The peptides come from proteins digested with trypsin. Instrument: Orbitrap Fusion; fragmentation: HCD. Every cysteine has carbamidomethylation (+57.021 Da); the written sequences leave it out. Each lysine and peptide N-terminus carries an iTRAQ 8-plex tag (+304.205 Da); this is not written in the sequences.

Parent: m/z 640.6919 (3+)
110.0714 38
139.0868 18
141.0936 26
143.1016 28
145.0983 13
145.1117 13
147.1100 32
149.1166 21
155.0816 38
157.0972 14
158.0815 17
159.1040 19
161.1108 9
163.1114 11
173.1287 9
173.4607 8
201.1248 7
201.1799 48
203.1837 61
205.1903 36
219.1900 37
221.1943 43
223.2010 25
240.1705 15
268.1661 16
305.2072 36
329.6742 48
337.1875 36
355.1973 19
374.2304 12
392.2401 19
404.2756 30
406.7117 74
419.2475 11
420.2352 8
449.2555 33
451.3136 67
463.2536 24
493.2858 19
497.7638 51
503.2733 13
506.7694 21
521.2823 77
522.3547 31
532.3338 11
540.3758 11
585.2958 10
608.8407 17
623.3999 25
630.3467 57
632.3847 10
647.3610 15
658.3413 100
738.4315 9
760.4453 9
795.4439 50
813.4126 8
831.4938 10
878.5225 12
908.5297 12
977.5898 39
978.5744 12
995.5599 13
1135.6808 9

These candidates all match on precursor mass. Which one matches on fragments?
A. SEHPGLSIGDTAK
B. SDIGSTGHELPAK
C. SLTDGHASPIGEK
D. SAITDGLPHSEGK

Answer: A

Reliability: high
Peak labels: immonium H at 110.0714, PG internal at 155.0816, PGL internal at 268.1661, b3++ at 329.6742, PGLS internal at 355.1973, b1 at 392.2401, b5++ at 406.7117, y1 at 451.3136, b6++ at 463.2536, a2 at 493.2858, b7-H2O++ at 497.7638, b2-H2O at 503.2733, b7++ at 506.7694, b2 at 521.2823, y2 at 522.3547, y3 at 623.3999, a3 at 630.3467, b3 at 658.3413, y4 at 738.4315, y5 at 795.4439, y6 at 908.5297, y7 at 995.5599